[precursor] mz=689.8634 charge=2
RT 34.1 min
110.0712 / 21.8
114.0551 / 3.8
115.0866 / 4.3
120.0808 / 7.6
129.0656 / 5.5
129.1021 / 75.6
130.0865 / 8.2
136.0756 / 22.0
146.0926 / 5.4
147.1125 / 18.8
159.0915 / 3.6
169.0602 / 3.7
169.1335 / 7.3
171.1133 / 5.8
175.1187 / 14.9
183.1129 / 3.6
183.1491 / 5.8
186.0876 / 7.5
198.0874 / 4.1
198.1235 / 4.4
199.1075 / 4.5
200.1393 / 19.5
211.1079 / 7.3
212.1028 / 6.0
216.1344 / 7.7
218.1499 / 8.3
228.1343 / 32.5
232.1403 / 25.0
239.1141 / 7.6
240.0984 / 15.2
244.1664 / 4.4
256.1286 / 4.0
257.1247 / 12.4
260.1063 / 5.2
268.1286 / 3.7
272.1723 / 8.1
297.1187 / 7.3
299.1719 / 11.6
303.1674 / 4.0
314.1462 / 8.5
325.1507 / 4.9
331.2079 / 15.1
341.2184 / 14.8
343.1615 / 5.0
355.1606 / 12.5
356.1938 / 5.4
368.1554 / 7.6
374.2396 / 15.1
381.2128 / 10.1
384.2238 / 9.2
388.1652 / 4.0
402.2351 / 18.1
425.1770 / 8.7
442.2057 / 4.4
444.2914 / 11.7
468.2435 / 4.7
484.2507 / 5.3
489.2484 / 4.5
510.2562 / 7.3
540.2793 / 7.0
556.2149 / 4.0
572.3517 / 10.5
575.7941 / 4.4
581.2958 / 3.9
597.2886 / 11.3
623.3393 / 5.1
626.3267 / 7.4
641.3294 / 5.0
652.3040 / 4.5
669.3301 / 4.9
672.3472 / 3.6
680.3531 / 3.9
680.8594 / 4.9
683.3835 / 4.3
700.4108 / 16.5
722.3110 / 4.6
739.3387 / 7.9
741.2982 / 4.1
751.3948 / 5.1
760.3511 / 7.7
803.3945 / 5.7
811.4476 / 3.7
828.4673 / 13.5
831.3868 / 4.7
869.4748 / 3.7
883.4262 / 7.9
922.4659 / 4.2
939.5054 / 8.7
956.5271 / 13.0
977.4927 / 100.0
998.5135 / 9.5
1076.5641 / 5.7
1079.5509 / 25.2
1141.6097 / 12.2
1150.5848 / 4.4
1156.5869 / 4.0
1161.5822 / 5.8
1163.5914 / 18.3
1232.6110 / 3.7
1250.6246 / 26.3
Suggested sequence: KSSVPEQLEYAK
ID confidence: 0.99
Elemental formula: C61H99N15O21; Monoisotopic mass: 1377.7140 Da; Precursor error: -1.3 ppm; Bond coverage: 10 of 11; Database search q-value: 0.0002; Precursor neutral mass: 1377.712 Da
Ions assigned:
y1-H2O: 129.1021
y1-NH3: 130.0865
imm(Y): 136.0756
y1: 147.1125
b2-H2O: 198.1235
b2-NH3: 199.1075
y2-H2O: 200.1393
b2: 216.1344
y2: 218.1499
b3: 303.1674
internal PEQ: 355.1606
a4: 374.2396
y3: 381.2128
b4-H2O: 384.2238
b4: 402.2351
internal PEQL: 468.2435
y8²⁺: 489.2484
y4: 510.2562
b10²⁺: 581.2958
internal PEQLE: 597.2886
y5: 623.3393
parent-H2O²⁺: 680.8594
y6: 751.3948
internal PEQLEY: 760.3511
b8: 869.4748
y8: 977.4927
b9: 998.5135
y9: 1076.5641
b10: 1161.5822
y10: 1163.5914
b11: 1232.6110
y11: 1250.6246
Likely co-fragmented peptide: VQQQGQMQGQQQQQIVGR, 3+, precursor 690.35. Ions: y1 175.1187, b2 228.1343, y2 232.1403, y3 331.2079, b3 356.1938, y4 444.2914, b4 484.2507, y5 572.3517, b6 669.3301, y6 700.4108, y7 828.4673, y8 956.5271, y10 1141.6097

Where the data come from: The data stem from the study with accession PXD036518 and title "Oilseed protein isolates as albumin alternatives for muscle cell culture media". Alkaline extraction (pH 12.5), acid precipitation (pH 4.5), resolubilization at pH 7.2, 3 kDa ultrafiltration; DTT/IAA, S-trap trypsin digestion; nanoLC C18 100-min gradient, Orbitrap Exploris 480 DDA. The sample: organism: Brassica napus; material: rapeseed protein isolate; extract: alkaline extraction, acid precipitation, soluble at pH 7.2, ultrafiltration 3 kDa. Protease for the digest: trypsin. Mass spectrometer Orbitrap Exploris 480, fragmentation HCD.